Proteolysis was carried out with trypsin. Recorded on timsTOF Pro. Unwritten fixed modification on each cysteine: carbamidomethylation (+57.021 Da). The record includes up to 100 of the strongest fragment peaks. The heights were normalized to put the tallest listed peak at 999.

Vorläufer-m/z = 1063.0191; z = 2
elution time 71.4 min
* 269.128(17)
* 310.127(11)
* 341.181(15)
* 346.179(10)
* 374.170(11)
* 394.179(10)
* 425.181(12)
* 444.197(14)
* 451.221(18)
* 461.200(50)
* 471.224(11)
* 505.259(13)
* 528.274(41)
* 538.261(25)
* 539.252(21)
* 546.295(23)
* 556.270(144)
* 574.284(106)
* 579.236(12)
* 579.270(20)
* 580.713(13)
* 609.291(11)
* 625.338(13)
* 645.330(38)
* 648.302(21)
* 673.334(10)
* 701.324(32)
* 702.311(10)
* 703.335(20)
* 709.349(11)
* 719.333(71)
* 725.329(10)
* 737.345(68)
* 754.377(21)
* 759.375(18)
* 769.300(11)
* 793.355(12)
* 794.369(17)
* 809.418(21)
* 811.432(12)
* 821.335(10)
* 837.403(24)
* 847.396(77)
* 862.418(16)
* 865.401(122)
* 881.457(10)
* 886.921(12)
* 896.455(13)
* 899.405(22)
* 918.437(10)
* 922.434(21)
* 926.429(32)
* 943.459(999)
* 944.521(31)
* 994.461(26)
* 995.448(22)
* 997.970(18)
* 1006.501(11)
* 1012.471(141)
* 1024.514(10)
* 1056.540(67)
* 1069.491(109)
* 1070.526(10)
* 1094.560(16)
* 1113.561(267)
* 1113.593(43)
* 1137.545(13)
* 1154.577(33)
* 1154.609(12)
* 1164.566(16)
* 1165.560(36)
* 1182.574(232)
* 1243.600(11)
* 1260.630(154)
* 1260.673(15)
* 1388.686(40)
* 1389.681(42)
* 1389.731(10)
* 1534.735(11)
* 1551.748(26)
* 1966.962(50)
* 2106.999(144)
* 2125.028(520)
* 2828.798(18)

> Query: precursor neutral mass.
The m/z less the proton mass (1.00728), all multiplied by 2, is 2124.024 Da.

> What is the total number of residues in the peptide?
Length: 20 residues.

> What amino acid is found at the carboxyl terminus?
Arginine [R].

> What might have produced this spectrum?
ASQSSLYQFGIPSNAIDGNR
Certainty: high, 99%

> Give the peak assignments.
b3-H2O 269.128
y3 346.179
b4 374.170
internal SSLY 451.221
b5 461.200
b6-H2O 556.270
b6 574.284
y6 645.330
a7 709.349
b7-H2O 719.333
b7 737.345
y7 759.375
a8 837.403
b8-H2O 847.396
b8 865.401
y9-NH3 926.429
y9 943.459
b9-H2O 994.461
b9-NH3 995.448
b9 1012.471
y10 1056.540
b10 1069.491
y11 1113.561
a11 1154.577
b11-H2O 1164.566
b11-NH3 1165.560
b11 1182.574
y12-NH3 1243.600
y12 1260.630
y13 1388.686
y13 isotope 1389.681
b15 1551.748
y18 1966.962
prec 2125.028

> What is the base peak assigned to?
The signal at m/z 943.459 corresponds to y9, namely the last 9 residues (PSNAIDGNR), charge 1+.